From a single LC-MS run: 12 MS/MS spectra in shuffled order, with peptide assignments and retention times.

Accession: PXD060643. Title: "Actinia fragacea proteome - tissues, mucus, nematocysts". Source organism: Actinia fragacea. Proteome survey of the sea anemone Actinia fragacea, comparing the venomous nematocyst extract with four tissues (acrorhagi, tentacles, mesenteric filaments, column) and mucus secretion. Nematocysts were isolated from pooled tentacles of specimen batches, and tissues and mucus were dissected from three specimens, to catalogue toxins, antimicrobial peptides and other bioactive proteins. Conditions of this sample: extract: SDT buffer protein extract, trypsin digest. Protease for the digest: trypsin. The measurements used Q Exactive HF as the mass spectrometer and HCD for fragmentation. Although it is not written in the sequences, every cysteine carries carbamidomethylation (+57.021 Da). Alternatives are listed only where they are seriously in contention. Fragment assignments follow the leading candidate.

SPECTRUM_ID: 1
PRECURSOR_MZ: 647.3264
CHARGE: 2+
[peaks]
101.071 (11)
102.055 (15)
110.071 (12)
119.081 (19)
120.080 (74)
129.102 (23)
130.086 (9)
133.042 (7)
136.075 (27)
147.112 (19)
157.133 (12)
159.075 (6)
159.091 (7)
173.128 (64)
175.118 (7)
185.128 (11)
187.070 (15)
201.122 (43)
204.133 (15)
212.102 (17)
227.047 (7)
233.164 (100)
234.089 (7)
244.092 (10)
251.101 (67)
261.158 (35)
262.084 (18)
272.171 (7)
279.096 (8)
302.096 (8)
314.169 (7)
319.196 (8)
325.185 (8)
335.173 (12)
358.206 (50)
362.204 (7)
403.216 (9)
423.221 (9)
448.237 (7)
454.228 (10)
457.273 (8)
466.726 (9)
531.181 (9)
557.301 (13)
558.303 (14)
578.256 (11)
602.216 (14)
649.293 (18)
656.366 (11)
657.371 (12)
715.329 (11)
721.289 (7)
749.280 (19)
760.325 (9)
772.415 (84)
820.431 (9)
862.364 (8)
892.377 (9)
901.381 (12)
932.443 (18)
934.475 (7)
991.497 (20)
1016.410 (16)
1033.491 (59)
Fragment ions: 147.112 = y1 +K, 319.196 = y3 +TA, 448.237 = y4 +E, 772.415 = y7 +PNL, 932.443 = y8 +C, 466.726 = y8 2+, 1033.491 = y9 +T, 261.158 = b2 +FI, 362.204 = b3 +T, 129.102 = y1-H2O, 130.086 = y1-NH3, 201.122 = y2-NH3, 233.164 = a2, 325.185 = internal-PNL, 454.228 = internal-PNLE, 102.055 = imm E, 120.080 = imm F, 133.042 = imm C(cam)
Best candidate: FITCPNLETAK
Assignment confidence: 99%
Lower-ranked matches: none in contention
Elution time: 36.3 minutes

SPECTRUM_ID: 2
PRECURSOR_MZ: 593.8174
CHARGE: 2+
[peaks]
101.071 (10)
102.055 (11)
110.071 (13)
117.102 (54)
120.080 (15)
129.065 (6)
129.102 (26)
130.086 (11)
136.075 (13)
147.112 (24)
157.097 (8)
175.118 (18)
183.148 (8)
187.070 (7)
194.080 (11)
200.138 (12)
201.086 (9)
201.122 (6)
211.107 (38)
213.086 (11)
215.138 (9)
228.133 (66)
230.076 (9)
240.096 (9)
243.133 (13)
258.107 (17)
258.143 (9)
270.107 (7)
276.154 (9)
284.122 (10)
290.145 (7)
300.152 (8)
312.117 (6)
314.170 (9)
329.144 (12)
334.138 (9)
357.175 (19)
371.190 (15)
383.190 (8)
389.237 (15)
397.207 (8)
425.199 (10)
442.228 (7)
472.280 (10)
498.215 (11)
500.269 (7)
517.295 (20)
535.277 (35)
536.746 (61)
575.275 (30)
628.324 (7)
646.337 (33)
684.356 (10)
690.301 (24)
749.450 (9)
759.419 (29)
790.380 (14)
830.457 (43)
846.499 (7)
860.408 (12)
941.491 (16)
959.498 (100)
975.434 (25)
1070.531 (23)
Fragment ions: 147.112 = y1 +K, 276.154 = y2 +E, 389.237 = y3 +L, 517.295 = y4 +Q, 646.337 = y5 +E, 759.419 = y6 +L, 830.457 = y7 +A, 959.498 = y8 +E, 228.133 = b2 +VQ, 357.175 = b3 +E, 129.102 = y1-H2O, 130.086 = y1-NH3, 258.143 = y2-H2O, 500.269 = y4-NH3, 628.324 = y5-H2O, 941.491 = y8-H2O, 1070.531 = y9-NH3, 535.277 = y9-H2O 2+, 211.107 = b2-NH3, 200.138 = a2, 201.086 = internal-EA, 215.138 = internal-LE-CO, 240.096 = internal-QE-H2O, 243.133 = internal-LE, 258.107 = internal-QE, 314.170 = internal-EAL, 329.144 = internal-QEA, 371.190 = internal-LEQ, 442.228 = internal-QEAL, 101.071 = imm Q, 102.055 = imm E
Best candidate: VQEALEQLEK
Assignment confidence: 99%
Lower-ranked matches: none in contention
Elution time: 30.9 minutes

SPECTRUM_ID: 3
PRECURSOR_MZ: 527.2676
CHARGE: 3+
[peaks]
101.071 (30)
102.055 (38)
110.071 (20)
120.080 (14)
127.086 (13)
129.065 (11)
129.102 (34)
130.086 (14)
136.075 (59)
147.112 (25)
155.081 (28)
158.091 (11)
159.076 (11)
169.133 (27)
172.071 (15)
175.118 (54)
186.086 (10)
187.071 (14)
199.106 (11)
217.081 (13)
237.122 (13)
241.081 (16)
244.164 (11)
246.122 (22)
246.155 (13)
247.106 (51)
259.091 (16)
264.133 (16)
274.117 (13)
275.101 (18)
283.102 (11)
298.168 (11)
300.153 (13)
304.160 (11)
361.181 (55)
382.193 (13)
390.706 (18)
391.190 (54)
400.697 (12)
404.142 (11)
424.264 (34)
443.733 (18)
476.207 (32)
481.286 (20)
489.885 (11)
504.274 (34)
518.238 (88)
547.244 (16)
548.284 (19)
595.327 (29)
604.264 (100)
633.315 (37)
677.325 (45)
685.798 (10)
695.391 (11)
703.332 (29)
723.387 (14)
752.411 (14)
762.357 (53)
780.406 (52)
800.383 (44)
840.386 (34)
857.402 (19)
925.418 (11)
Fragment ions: 175.118 = y1 +R, 304.160 = y2 +E, 361.181 = y3 +G, 476.207 = y4 +N[Deamidated], 547.244 = y5 +A, 604.264 = y6 +G, 703.332 = y7 +V, 800.383 = y8 +P, 400.697 = y8 2+, 857.402 = y9 +G, 424.264 = b4, 481.286 = b5 +G, 595.327 = b6 +N, 298.168 = b6 2+, 723.387 = b7 +Q, 780.406 = b8 +G, 390.706 = b8 2+, 158.091 = y1-NH3, 840.386 = y9-NH3, 382.193 = b8-NH3 2+, 695.391 = a7, 752.411 = a8, 101.071 = imm Q, 102.055 = imm E
Best candidate: RGPIGNQGPVGAN[Deamidated]GER
Assignment confidence: 99%
Lower-ranked matches: none in contention
Elution time: 16.6 minutes

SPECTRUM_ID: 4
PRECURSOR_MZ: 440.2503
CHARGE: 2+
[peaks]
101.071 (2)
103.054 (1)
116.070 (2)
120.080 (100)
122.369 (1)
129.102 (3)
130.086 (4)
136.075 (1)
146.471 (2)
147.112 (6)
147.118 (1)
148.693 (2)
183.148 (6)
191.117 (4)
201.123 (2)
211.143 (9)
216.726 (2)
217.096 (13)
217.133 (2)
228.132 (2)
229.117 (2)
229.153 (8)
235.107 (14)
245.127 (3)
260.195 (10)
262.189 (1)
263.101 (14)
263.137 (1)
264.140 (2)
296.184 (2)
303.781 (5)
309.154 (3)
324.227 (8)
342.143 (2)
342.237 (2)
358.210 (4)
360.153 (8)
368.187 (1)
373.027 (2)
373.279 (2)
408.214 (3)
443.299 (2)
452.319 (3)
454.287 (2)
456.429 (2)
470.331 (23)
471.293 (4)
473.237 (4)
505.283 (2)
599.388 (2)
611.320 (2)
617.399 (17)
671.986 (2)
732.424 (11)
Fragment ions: 147.112 = y1 +K, 260.195 = y2 +L, 373.279 = y3 +L, 470.331 = y4 +P, 617.399 = y5 +F, 732.424 = y6 +D, 263.101 = b2 +FD, 129.102 = y1-H2O, 130.086 = y1-NH3, 452.319 = y4-H2O, 235.107 = a2, 183.148 = internal-PL-CO, 211.143 = internal-PL, 217.133 = internal-FP-CO, 245.127 = internal-FP, 324.227 = internal-PLL, 358.210 = internal-FPL, 360.153 = internal-DFP, 471.293 = internal-FPLL, 473.237 = internal-DFPL, 120.080 = imm F
Best candidate: FDFPLLK
Assignment confidence: 99%
Lower-ranked matches: none in contention
Elution time: 63.7 minutes

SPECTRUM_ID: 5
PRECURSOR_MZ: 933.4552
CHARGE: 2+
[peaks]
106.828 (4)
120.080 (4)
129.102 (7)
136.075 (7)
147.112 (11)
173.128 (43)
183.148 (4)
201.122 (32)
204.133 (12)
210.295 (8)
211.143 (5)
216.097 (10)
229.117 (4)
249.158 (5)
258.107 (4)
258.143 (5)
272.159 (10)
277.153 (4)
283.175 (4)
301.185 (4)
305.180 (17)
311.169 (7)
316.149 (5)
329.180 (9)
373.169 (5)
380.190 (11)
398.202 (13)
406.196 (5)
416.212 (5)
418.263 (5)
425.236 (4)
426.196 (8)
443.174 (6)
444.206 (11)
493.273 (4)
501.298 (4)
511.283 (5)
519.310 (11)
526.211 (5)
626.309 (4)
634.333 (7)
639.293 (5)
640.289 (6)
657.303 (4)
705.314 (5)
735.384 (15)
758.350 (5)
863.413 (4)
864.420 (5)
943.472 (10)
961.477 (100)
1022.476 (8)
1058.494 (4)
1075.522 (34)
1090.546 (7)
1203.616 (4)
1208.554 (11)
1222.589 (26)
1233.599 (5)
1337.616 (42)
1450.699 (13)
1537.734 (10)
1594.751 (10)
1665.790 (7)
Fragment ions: 147.112 = y1 +K, 204.133 = y2 +G, 305.180 = y3 +T, 418.263 = y4 +L, 519.310 = y5 +T, 634.333 = y6 +D, 735.384 = y7 +T, 864.420 = y8 +E, 961.477 = y9 +P, 1075.522 = y10 +N, 1222.589 = y11 +F, 1337.616 = y12 +D, 1450.699 = y13 +L, 1537.734 = y14 +S, 1594.751 = y15 +G, 1665.790 = y16 +A, 201.122 = b2 +SI, 272.159 = b3 +A, 329.180 = b4 +G, 416.212 = b5 +S, 129.102 = y1-H2O, 501.298 = y5-H2O, 943.472 = y9-H2O, 1058.494 = y10-NH3, 311.169 = b4-H2O, 398.202 = b5-H2O, 511.283 = b6-H2O, 626.309 = b7-H2O, 173.128 = a2, 301.185 = a4, 216.097 = internal-AGS, 229.117 = internal-LD, 258.143 = internal-GSL, 316.149 = internal-SLD, 373.169 = internal-GSLD, 443.174 = internal-PETD, 657.303 = internal-PETDTL, 120.080 = imm F
Best candidate: SIAGSLDFNPETDTLTGK
Assignment confidence: 99%
Lower-ranked matches: none in contention
Elution time: 58.1 minutes

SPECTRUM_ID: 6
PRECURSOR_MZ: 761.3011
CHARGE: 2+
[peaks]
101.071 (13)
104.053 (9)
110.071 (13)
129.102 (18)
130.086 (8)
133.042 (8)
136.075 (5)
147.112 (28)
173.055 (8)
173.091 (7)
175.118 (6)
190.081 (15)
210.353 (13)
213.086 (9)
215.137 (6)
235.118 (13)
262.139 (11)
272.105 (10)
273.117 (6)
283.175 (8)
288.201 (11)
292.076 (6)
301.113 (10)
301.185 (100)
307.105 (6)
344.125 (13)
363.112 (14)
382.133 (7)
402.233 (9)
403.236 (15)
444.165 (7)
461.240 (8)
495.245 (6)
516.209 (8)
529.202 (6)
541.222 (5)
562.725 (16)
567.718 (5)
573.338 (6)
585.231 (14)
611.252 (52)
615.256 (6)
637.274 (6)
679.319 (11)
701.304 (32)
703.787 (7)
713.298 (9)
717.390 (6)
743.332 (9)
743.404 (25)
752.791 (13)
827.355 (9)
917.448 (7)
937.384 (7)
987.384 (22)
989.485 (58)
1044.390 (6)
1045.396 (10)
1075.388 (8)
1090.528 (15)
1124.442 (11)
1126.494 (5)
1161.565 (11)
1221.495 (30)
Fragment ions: 147.112 = y1 +K, 262.139 = y2 +D, 585.231 = y4 +CY, 827.355 = y6 +LE, 987.384 = y7 +C, 1124.442 = y8 +H, 562.725 = y8 2+, 1221.495 = y9 +P, 611.252 = y9 2+, 703.787 = y11 2+ +GQ, 173.055 = b2 +N[Deamidated]G, 301.113 = b3 +Q, 937.384 = b8, 129.102 = y1-H2O, 130.086 = y1-NH3, 273.117 = a3, 752.791 = prec-NH3 2+, 637.274 = internal-PHCLE, 101.071 = imm Q, 110.071 = imm H, 133.042 = imm C(cam), 136.075 = imm Y
Best candidate: N[Deamidated]GQPHCLECYDK
Assignment confidence: 90%
Lower-ranked matches: none in contention
Elution time: 22.0 minutes

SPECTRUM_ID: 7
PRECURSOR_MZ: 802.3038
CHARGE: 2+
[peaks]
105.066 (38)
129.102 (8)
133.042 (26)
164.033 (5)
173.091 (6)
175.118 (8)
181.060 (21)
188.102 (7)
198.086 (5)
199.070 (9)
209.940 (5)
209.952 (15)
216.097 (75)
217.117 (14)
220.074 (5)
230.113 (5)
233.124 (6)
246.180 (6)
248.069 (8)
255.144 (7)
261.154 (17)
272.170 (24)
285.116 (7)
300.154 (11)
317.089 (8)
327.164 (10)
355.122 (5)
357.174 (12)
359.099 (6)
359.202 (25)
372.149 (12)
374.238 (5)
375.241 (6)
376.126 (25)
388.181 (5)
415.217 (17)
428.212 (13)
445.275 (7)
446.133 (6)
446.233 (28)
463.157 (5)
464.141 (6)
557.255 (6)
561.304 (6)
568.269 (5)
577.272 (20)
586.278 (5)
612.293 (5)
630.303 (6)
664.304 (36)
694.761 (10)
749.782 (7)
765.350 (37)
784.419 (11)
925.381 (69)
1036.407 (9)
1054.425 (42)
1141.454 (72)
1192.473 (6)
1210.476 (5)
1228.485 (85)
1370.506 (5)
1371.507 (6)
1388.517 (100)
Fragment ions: 175.118 = y1 +R, 272.170 = y2 +P, 359.202 = y3 +S, 446.233 = y4 +S, 577.272 = y5 +M, 664.304 = y6 +S, 765.350 = y7 +T, 925.381 = y8 +C, 1054.425 = y9 +E, 1141.454 = y10 +S, 1228.485 = y11 +S, 1388.517 = y12 +C, 694.761 = y12 2+, 216.097 = b2 +SQ, 376.126 = b3 +C, 463.157 = b4 +S, 255.144 = y2-NH3, 1036.407 = y9-H2O, 1210.476 = y11-H2O, 1370.506 = y12-H2O, 749.782 = y13-H2O 2+, 198.086 = b2-H2O, 199.070 = b2-NH3, 359.099 = b3-NH3, 446.133 = b4-NH3, 188.102 = a2, 220.074 = internal-CS-CO, 248.069 = internal-CS, 464.141 = internal-CSSE, 133.042 = imm C(cam), 1371.507 = y12-H2O isotope
Best candidate: SQCSSECTSMSSPR
Assignment confidence: 99%
Lower-ranked matches: none in contention
Elution time: 13.3 minutes

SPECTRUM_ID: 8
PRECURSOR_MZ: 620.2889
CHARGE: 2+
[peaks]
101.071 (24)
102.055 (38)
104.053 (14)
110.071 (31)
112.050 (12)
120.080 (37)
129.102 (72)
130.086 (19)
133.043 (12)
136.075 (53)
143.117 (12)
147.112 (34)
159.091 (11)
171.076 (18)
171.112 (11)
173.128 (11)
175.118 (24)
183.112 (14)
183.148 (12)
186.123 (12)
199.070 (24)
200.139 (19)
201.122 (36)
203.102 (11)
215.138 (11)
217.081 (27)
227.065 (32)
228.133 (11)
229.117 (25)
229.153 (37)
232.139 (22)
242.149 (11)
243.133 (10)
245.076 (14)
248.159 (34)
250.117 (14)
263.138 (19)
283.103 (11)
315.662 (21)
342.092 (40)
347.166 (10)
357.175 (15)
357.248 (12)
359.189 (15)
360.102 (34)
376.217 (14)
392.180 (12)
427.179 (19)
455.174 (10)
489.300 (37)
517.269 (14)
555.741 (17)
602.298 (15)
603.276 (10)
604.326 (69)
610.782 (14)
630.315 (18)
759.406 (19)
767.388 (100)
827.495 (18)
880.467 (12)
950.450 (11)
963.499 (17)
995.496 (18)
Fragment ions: 147.112 = y1 +K, 248.159 = y2 +T, 376.217 = y3 +Q, 489.300 = y4 +L, 604.326 = y5 +D, 767.388 = y6 +Y, 880.467 = y7 +L, 995.496 = y8 +D, 245.076 = b2 +ED, 360.102 = b3 +D, 129.102 = y1-H2O, 130.086 = y1-NH3, 359.189 = y3-NH3, 227.065 = b2-H2O, 342.092 = b3-H2O, 455.174 = b4-H2O, 102.055 = a1, 217.081 = a2, 201.122 = internal-DL-CO, 229.117 = internal-DL, 242.149 = internal-LQ, 357.175 = internal-DLQ, 392.180 = internal-DLY, 101.071 = imm Q, 136.075 = imm Y
Best candidate: EDDLYDLQTK
Assignment confidence: 99%
Lower-ranked matches: none in contention
Elution time: 36.9 minutes

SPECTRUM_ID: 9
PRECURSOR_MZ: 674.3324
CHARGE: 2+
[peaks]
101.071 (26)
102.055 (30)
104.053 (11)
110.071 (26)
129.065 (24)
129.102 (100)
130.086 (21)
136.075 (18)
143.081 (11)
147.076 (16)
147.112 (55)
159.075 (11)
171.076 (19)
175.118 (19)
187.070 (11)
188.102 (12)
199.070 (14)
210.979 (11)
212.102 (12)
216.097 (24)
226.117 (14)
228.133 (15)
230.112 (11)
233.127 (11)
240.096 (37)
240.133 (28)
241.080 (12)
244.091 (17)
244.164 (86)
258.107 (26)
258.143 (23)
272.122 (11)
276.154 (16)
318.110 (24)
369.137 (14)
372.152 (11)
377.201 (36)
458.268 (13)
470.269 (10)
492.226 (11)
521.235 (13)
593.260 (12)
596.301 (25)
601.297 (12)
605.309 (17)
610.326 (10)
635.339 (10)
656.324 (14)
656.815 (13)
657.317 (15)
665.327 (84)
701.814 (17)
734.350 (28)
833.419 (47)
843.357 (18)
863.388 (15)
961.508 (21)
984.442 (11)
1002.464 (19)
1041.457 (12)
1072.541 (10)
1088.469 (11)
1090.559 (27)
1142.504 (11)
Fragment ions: 147.112 = y1 +K, 276.154 = y2 +E, 377.201 = y3 +T, 492.226 = y4 +D, 605.309 = y5 +L, 734.350 = y6 +E, 833.419 = y7 +V, 961.508 = y8 +K, 1090.559 = y9 +E, 258.107 = b2 +EQ, 129.102 = y1-H2O, 130.086 = y1-NH3, 258.143 = y2-H2O, 1072.541 = y9-H2O, 601.297 = y10-NH3 2+, 240.096 = b2-H2O, 241.080 = b2-NH3, 369.137 = b3-H2O, 596.301 = b5-H2O, 102.055 = a1, 230.112 = a2, 665.327 = prec-H2O 2+, 101.071 = imm Q
Best candidate: EQEKVELDTEK
Assignment confidence: 99%
Lower-ranked matches: none in contention
Elution time: 14.4 minutes

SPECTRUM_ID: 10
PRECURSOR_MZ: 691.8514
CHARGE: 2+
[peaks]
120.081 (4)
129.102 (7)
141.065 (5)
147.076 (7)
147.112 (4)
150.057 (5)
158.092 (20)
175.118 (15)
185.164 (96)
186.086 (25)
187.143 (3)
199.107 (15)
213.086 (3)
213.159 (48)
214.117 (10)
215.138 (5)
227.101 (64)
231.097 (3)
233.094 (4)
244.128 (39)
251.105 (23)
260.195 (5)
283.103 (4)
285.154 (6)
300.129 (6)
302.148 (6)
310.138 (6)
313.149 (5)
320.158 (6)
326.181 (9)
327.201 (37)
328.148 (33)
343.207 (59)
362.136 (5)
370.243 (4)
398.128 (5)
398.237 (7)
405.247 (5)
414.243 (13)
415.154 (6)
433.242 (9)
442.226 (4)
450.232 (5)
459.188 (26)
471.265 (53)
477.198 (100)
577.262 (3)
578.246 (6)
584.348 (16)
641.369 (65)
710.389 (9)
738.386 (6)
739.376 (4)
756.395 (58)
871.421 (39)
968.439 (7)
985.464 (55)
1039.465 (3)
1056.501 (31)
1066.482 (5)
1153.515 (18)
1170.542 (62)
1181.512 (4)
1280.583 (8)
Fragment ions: 175.118 = y1 +R, 343.207 = y3 +PA, 414.243 = y4 +A, 471.265 = y5 +G, 584.348 = y6 +L, 641.369 = y7 +G, 756.395 = y8 +N[Deamidated], 871.421 = y9 +D, 985.464 = y10 +N, 1056.501 = y11 +A, 1170.542 = y12 +N, 213.159 = b2 +LV, 327.201 = b3 +N, 398.237 = b4 +A, 158.092 = y1-NH3, 326.181 = y3-NH3, 739.376 = y8-NH3, 968.439 = y10-NH3, 1039.465 = y11-NH3, 1153.515 = y12-NH3, 577.262 = y12-NH3 2+, 185.164 = a2, 370.243 = a4, 186.086 = internal-NA, 214.117 = internal-VN, 285.154 = internal-VNA, 300.129 = internal-NAN, 415.154 = internal-NAND
Best candidate: LVNANDN[Deamidated]GLGAPAR
Assignment confidence: 99%
Lower-ranked matches: none in contention
Elution time: 27.0 minutes

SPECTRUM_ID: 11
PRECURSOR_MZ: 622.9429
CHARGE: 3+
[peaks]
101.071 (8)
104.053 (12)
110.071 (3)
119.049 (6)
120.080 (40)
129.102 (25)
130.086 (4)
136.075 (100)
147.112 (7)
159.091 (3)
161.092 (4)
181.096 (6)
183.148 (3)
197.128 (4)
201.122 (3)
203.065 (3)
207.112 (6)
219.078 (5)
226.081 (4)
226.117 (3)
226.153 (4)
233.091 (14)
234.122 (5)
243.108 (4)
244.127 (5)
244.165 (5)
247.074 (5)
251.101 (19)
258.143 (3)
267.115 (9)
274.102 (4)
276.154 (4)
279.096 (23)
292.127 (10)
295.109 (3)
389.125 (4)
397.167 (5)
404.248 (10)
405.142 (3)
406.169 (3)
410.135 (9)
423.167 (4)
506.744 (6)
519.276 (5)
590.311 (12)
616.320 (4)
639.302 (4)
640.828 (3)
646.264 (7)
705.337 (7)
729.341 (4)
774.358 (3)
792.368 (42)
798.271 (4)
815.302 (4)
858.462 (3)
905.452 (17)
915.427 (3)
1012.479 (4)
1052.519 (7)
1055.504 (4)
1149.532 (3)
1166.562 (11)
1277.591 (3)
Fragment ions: 147.112 = y1 +K, 276.154 = y2 +E, 404.248 = y3 +K, 519.276 = y4 +D, 590.311 = y5 +A, 705.337 = y6 +D, 792.368 = y7 +S, 905.452 = y8 +I, 1052.519 = y9 +F, 1166.562 = y10 +N, 729.341 = y12 2+ +YQ, 279.096 = b2 +YD, 410.135 = b3 +M, 815.302 = b6 +YQN, 129.102 = y1-H2O, 130.086 = y1-NH3, 258.143 = y2-H2O, 774.358 = y7-H2O, 1149.532 = y10-NH3, 1277.591 = y11-NH3, 639.302 = y11-NH3 2+, 798.271 = b6-NH3, 251.101 = a2, 201.122 = internal-IS, 203.065 = internal-SD, 219.078 = internal-DM-CO, 243.108 = internal-QN, 244.127 = internal-DK, 247.074 = internal-DM, 267.115 = internal-MY-CO, 274.102 = internal-SDA, 292.127 = internal-YQ, 295.109 = internal-MY, 389.125 = internal-SDAD, 406.169 = internal-YQN, 423.167 = internal-MYQ, 101.071 = imm Q, 104.053 = imm M, 120.080 = imm F, 136.075 = imm Y
Best candidate: YDMYQNFISDADKEK
Assignment confidence: 99%
Lower-ranked matches: none in contention
Elution time: 48.6 minutes

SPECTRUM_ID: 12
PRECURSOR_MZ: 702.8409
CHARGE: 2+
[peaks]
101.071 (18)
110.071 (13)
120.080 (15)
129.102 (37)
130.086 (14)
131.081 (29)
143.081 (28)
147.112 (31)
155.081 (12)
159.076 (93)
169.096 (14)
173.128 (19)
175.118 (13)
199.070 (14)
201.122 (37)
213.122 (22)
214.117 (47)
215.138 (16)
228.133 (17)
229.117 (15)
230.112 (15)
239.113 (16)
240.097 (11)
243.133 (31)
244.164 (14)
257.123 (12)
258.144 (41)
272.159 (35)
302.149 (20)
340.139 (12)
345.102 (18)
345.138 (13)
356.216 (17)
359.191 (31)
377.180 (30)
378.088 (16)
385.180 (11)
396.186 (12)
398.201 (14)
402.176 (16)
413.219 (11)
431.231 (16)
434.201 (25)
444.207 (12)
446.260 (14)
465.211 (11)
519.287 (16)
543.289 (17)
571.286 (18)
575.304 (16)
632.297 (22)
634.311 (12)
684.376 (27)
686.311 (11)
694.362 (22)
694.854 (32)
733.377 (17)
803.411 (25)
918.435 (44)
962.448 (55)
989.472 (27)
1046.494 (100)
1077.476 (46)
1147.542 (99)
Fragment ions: 147.112 = y1 +K, 446.260 = y4 +EAV, 575.304 = y5 +E, 803.411 = y7 +VE, 918.435 = y8 +D, 989.472 = y9 +A, 1046.494 = y10 +G, 1147.542 = y11 +T, 159.076 = b2 +SA, 258.144 = b3 +V, 359.191 = b4 +T, 129.102 = y1-H2O, 130.086 = y1-NH3, 398.201 = b5-H2O, 131.081 = a2, 230.112 = internal-TGA, 272.159 = internal-AVT, 345.138 = internal-TGAD
Best candidate: SAVTGADVEEEAVK
Assignment confidence: 99%
Lower-ranked matches: none in contention
Elution time: 28.2 minutes